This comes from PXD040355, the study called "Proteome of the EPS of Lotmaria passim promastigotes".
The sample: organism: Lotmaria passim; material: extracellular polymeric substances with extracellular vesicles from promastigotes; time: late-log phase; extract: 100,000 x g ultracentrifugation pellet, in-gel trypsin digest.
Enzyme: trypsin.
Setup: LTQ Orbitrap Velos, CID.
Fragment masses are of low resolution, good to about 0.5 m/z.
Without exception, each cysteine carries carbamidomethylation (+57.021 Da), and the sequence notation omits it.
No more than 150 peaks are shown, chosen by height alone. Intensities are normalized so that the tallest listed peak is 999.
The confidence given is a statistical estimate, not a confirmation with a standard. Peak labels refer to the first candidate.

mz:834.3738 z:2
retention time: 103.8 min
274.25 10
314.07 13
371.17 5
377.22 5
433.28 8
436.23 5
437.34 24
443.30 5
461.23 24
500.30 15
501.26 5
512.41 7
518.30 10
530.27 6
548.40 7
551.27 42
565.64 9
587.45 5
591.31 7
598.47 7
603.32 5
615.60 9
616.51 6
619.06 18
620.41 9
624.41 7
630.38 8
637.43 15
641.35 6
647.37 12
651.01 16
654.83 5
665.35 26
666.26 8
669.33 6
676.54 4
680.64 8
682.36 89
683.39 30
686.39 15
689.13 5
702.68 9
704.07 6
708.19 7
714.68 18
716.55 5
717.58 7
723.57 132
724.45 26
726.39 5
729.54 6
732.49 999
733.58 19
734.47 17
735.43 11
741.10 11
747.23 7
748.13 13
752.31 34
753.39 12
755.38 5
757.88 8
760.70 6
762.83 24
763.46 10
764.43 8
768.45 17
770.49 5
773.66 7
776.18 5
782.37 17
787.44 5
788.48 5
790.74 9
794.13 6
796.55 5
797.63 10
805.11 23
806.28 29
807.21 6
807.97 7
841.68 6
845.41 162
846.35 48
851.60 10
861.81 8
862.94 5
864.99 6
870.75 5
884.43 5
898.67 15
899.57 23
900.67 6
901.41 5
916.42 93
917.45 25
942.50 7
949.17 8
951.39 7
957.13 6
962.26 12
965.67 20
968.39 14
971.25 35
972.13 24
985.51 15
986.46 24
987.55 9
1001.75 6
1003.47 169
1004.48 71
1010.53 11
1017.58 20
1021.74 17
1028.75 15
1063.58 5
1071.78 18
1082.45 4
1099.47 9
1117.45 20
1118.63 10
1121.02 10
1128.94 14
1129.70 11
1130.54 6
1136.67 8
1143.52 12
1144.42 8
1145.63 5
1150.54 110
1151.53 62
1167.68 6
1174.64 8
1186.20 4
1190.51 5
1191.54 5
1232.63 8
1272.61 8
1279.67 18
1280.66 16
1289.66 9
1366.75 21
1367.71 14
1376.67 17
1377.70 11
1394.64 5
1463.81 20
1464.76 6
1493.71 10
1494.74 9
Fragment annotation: 437.34 y(3), 551.27 y(4), 665.35 b(6), 666.26 b(6)+i, 723.57 y(12)-H2O²⁺, 732.49 y(12)²⁺, 986.46 y(8)-NH3, 987.55 y(8)-NH3+i, 1003.47 y(8), 1004.48 y(8)+i, 1150.54 y(9), 1151.53 y(9)+i, 1366.75 y(11), 1367.71 y(11)+i, 1463.81 y(12), 1464.76 y(12)+i
Proposed peptides: {"GFPSEFAAYM(+15.99)NYVR": "80%", "GFP(+15.99)SEFAAYMNYVR": "15%"}